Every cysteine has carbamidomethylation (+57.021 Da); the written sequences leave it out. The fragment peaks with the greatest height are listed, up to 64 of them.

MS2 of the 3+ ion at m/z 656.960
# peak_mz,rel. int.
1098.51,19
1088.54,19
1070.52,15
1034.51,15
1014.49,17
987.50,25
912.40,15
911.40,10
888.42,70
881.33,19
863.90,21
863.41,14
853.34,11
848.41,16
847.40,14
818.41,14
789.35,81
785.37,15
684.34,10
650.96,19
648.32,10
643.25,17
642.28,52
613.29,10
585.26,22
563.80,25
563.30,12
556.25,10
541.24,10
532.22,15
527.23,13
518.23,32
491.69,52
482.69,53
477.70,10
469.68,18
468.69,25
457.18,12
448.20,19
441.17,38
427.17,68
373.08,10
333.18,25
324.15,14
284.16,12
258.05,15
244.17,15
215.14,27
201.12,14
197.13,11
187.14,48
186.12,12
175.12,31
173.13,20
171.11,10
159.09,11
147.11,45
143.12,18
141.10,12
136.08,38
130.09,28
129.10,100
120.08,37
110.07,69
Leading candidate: CN[Ammonia-loss]DGKWHTVVFGHDGEK
Conf.: likely
Alternatives: none found
Measured neutral mass: 1967.858 Da
Peak identities: imm. H at 110.07, imm. F at 120.08, y1-H2O at 129.10, y1-NH3 at 130.09, y1 at 147.11, imm. W at 159.09, int TV-CO at 173.13, int GK at 186.12, int TV at 201.12, b2 at 258.05, int WH at 324.15, y3 at 333.18, b3 at 373.08, b7(2+) at 441.17, y4 at 448.20, int FGHD at 457.18, b8-H2O(2+) at 482.69, b8(2+) at 491.69, b9-H2O(2+) at 532.22, b9(2+) at 541.24, y5 at 585.26, y6 at 642.28, p-H2O(3+) at 650.96, y7 at 789.35, y15-H2O(2+) at 847.40, a7 at 853.34, b7 at 881.33, y8 at 888.42, y9 at 987.50, y10-H2O at 1070.52, y10 at 1088.54

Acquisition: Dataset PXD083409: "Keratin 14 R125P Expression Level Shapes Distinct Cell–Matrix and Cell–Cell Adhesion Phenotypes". Organism(s): Homo sapiens. Recorded for this sample: material: integrin adhesion complexes from keratinocytes; time: 72 h culture; extract: DTBP-crosslinked integrin adhesion complex isolation, in-gel trypsin digestion. Digest: trypsin. Acquired on Q Exactive HF.